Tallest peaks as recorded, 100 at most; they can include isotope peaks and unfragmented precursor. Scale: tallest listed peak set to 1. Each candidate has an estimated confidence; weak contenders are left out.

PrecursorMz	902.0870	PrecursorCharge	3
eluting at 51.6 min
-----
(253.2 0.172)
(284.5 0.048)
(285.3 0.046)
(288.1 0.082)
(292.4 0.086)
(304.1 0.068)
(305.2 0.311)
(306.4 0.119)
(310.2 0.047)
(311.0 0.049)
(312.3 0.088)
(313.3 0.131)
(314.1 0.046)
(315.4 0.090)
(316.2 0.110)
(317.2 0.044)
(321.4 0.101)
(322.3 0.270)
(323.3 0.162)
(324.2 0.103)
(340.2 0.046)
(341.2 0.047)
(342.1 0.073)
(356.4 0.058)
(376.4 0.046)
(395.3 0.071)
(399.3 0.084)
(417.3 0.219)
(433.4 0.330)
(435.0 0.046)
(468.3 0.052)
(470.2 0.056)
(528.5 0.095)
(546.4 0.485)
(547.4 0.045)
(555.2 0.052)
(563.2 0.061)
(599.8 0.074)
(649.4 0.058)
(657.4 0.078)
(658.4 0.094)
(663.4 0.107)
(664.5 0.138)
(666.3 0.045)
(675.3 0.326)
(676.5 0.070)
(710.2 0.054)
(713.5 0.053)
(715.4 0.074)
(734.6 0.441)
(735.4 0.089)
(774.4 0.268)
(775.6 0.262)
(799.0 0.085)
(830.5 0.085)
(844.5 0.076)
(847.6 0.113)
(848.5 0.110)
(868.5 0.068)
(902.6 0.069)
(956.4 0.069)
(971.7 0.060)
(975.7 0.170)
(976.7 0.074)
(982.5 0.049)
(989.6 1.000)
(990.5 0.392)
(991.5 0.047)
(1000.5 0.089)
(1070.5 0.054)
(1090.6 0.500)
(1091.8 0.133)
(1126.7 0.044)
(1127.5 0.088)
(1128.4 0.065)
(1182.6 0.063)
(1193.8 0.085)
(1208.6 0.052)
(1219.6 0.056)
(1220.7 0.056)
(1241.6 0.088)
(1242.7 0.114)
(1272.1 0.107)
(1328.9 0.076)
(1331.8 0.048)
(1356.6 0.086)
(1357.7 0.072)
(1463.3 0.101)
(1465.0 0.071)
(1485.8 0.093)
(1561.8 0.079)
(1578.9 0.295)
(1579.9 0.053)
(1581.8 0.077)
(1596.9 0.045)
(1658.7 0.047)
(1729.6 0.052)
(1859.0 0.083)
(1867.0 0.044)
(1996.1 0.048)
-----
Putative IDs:
#1 [iTRAQ8plex]-QTEALQDEEDDHSQVEELER	confident, 99%
Modified residues: an iTRAQ 8-plex tag on the N-terminus
Formula: C103[13C]7H174N31[15N]O47
Calculated mass: 2703.2414 Da
Error: -0.8 ppm
Backbone bonds with an ion: 16 of 19
From protein: Pyridoxal-dependent decarboxylase domain-containing protein 1 (Pdxdc1, A0A1W2Q6L1)
Precursor neutral mass: 2703.239 Da
Identified fragments: y2 +ER 304.1 | y3 +L 417.3 | y4 +E 546.4 | y5 +E 675.3 | y6 +V 774.4 | y8 +SQ 989.6 | y9 +H 1126.7 | y10 +D 1241.6 | y11 +D 1356.6 | y12 +E 1485.8 | y14 +DE 1729.6 | b1 +[iTRAQ8plex]-Q 433.4 | b3 +TE 663.4 | b4 +A 734.6 | b5 +L 847.6 | b6 +Q 975.7 | b7 +D 1090.6 | b8 +E 1219.6 | b11 +EDD 1578.9 | y3-H2O 399.3 | y5-H2O 657.4 | y5-NH3 658.4 | y13-H2O^2+ 799.0 | y19-H2O^2+ 1127.5 | b5-NH3 830.5 | b9-NH3 1331.8 | b11-NH3 1561.8 | y4 isotope 547.4 | y5 isotope 676.5 | b4 isotope 735.4 | b6 isotope 976.7 | y8 isotope 990.5 | b7 isotope 1091.8 | y11 isotope 1357.7 | b11 isotope 1579.9

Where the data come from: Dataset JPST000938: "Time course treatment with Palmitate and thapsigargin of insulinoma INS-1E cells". Organism: Rattus rattus. Experimental condition: material: INS-1E insulinoma cells; strain: INS-1E. The enzyme used for digestion was trypsin. Data were collected with CID fragmentation on LTQ Orbitrap Velos. MS2 resolution: low (0.5 m/z tolerance).